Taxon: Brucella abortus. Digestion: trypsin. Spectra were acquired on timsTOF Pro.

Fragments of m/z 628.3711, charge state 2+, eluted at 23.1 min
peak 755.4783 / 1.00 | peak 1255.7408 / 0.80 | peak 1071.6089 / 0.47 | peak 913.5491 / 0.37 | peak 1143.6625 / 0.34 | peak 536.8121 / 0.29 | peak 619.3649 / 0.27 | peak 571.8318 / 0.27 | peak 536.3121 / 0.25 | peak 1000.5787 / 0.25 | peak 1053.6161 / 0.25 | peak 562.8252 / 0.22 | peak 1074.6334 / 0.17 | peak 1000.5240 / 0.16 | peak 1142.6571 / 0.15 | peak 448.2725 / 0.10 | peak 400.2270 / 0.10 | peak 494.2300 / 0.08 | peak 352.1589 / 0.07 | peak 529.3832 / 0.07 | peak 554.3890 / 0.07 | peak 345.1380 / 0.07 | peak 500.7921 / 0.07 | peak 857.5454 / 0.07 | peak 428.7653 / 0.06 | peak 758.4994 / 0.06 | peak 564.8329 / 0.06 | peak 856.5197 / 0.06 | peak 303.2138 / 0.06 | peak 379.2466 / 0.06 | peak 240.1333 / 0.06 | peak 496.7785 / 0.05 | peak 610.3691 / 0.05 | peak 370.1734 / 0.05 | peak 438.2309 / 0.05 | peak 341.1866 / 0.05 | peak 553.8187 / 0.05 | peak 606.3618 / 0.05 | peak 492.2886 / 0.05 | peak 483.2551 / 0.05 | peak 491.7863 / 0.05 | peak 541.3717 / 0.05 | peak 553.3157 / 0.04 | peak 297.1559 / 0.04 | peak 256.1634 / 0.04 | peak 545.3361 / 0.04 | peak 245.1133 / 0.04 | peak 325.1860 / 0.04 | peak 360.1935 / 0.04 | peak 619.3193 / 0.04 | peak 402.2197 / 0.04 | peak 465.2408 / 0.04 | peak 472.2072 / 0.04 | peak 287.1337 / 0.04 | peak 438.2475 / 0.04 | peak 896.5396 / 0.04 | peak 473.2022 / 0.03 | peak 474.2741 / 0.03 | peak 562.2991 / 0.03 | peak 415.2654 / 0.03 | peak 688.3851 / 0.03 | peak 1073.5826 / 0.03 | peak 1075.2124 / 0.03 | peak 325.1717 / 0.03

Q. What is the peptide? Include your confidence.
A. IAASGTPELLKR
Posterior probability: 0.99

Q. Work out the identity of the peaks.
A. 303.2138 [y2], 529.3832 [y4], 755.4783 [y6], 856.5197 [y7], 428.7653 [y7 2+], 913.5491 [y8], 1000.5787 [y9], 500.7921 [y9 2+], 1071.6089 [y10], 536.3121 [y10 2+], 1142.6571 [y11], 571.8318 [y11 2+], 256.1634 [b3], 448.2725 [y8-H2O 2+], 491.7863 [y9-H2O 2+], 1053.6161 [y10-H2O], 562.8252 [y11-H2O 2+], 325.1860 [b4-H2O], 483.2551 [b6-H2O], 619.3649 [p-H2O 2+], 1255.7408 [p], 287.1337 [internal-AASG], 492.2886 [y9-H2O 2+ 13C], 536.8121 [y10 2+ 13C]

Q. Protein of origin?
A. 5-hydroxyisourate hydrolase (BruAb1_0530, Q57EL5), residues 27 to 38.

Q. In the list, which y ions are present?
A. y2, y4, y6, y7, y8, y9, y10 and y11.